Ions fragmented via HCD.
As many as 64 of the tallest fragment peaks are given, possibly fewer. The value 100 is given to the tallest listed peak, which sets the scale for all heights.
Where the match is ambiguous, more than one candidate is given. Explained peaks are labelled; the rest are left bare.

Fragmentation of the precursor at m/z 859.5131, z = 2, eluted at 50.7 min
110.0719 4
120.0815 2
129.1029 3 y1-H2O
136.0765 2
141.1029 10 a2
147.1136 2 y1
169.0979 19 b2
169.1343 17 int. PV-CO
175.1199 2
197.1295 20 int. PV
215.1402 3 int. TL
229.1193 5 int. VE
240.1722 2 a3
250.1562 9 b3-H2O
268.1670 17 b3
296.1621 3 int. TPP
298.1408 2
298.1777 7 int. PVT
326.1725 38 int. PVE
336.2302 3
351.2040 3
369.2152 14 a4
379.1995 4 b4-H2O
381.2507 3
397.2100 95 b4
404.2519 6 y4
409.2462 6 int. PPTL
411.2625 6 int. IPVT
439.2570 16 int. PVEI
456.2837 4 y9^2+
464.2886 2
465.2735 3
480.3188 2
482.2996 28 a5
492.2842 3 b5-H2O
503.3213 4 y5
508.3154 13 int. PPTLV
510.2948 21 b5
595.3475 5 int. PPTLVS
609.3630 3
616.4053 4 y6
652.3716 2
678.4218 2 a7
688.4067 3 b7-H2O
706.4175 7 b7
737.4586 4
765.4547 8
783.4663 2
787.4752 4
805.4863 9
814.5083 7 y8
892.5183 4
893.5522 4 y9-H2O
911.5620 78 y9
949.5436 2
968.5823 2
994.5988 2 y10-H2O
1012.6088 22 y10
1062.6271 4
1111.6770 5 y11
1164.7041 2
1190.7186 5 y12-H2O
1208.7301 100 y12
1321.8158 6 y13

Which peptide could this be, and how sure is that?
APVEIPVTPPTLVSGLK (confidence 0.99)

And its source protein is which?
Titin (TTN, Q8WZ42), residues 934 to 950.

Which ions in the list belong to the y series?
y1, y4, y5, y6, y8, y9, y10, y11, y12 and y13.